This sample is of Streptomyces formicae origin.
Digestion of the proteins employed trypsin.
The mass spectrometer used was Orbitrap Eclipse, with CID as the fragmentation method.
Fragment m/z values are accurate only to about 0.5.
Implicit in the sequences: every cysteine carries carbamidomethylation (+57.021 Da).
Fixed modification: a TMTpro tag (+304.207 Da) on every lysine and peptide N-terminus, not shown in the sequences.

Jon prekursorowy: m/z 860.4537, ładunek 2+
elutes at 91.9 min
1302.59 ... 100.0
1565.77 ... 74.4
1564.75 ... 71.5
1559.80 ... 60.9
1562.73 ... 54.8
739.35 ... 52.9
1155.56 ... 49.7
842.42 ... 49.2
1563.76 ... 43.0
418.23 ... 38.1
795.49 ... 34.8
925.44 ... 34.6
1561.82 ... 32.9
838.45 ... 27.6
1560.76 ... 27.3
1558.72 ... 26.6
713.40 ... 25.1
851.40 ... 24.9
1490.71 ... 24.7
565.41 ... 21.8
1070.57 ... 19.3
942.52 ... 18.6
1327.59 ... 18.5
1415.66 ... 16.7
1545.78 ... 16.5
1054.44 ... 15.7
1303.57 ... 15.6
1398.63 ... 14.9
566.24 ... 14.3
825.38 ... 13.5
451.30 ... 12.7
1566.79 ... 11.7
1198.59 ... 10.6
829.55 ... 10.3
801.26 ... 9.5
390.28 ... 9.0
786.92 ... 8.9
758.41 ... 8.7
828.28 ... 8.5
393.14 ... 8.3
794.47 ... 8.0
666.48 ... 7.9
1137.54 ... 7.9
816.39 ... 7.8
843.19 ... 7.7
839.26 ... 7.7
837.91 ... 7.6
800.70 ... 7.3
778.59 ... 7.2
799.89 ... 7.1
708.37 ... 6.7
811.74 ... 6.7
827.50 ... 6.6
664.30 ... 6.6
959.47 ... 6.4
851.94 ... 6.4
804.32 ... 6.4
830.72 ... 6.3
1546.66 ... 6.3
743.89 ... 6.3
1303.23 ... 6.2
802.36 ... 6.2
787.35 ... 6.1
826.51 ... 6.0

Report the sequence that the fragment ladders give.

Neutral mass 1718.893 Da (precursor m/z 860.4537, 2+).

With water plus a proton (19.018) as the starting point, the y ladder from the C-terminus reads:
y? 393.14: +374.12 = a gap, not read here
y? 925.44: +532.30 = a gap, not read here
y? 1054.44: +129.00 = E
y? 1155.56: +101.12 = T
y? 1302.59: +147.03 = F
From: last y ion; to: whole peptide (MH+); difference: 417.31 = L/I with the terminal +304.21

b-ion ladder, read starting at the N-terminus, from a single proton (1.007):
b1 418.23: +417.22 = L/I with the terminal +304.21
b2 565.41: +147.18 = F
b3 666.48: +101.07 = T
b4 795.49: +129.01 = E
b5 942.52: +147.03 = F
b6 1070.57: +128.05 = Q
b7 1198.59: +128.02 = Q
b8 1327.59: +129.00 = E
b9 1398.63: +71.04 = A
b10 1545.78: +147.15 = F
Delta (MH+ - H2O - last b): 156.11 = R

Sequence matched: LFTEFQQEAFR (theoretical mass 1718.895 Da). Telling L from I takes more than these masses.

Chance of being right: 99%
Fragment matches:
* 390.28 = a1
* 393.14 = y3
* 418.23 = b1
* 565.41 = b2
* 666.48 = b3
* 795.49 = b4
* 851.40 = precursor-H2O^2
* 925.44 = y7
* 942.52 = b5
* 1054.44 = y8
* 1070.57 = b6
* 1137.54 = y9-H2O
* 1155.56 = y9
* 1198.59 = b7
* 1302.59 = y10
* 1327.59 = b8
* 1398.63 = b9
* 1545.78 = b10
* 1546.66 = b10 M+1